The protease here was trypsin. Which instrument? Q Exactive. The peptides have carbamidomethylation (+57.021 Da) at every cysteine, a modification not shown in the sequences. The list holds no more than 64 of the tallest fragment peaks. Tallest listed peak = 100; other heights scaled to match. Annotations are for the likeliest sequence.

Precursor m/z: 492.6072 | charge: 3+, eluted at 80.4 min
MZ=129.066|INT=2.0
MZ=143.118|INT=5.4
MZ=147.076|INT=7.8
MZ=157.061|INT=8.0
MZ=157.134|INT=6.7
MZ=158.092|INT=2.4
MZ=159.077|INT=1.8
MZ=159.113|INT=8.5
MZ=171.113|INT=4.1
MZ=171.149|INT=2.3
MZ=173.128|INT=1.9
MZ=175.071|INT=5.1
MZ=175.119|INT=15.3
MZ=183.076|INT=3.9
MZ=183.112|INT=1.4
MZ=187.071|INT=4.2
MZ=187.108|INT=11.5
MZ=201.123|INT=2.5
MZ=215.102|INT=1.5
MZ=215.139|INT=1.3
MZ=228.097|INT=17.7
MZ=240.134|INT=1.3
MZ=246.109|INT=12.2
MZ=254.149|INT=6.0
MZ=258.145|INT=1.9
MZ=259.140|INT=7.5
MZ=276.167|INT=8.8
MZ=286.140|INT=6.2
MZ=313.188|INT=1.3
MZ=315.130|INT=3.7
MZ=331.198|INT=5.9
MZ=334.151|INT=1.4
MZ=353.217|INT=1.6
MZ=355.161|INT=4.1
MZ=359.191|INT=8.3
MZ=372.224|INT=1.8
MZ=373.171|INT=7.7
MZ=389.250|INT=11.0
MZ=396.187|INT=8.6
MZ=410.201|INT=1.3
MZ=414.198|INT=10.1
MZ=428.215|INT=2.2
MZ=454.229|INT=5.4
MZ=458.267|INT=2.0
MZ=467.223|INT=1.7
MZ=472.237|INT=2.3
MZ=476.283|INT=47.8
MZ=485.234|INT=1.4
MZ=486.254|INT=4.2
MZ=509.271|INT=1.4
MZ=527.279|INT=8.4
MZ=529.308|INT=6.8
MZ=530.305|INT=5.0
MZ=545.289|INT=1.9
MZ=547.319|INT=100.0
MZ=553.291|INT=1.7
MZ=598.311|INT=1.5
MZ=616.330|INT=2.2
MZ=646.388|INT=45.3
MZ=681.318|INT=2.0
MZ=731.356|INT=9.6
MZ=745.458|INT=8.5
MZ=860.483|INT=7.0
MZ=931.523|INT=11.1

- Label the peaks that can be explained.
  547.319,y5
476.283,y4
646.388,y6
228.097,b3-H2O
175.119,y1
246.109,b3
187.108,internal SV
931.523,y9
389.250,y3
731.356,b8
276.167,y2
745.458,y7
159.113,internal SV-CO
527.279,b6-H2O
359.191,b4
157.061,b2-H2O
147.076,a2
373.171,internal SVAD
259.140,y2-NH3
860.483,y8
529.308,y5-H2O
286.140,internal VAD
331.198,a4
143.118,internal VA-CO
175.071,b2
530.305,y5-H2O isotope
187.071,internal AD
171.113,internal VA
201.123,internal IS
158.092,y1-NH3
428.215,b5-H2O
616.330,b7
458.267,y4-H2O
173.128,internal IS-CO
545.289,b6
258.145,internal SVA
372.224,y3-NH3
159.077,internal SA
215.102,internal DV
183.112,internal IS-H2O
215.139,internal LT
240.134,internal SVA-H2O

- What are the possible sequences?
  #1 SSAISVADVVASLTR - 99%

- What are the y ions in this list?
  y1, y2, y3, y4, y5, y6, y7, y8 and y9.

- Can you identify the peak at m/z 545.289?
  The ion observed at m/z 545.289 is b6. It represents the first 6 residues (SSAISV), charge 1+.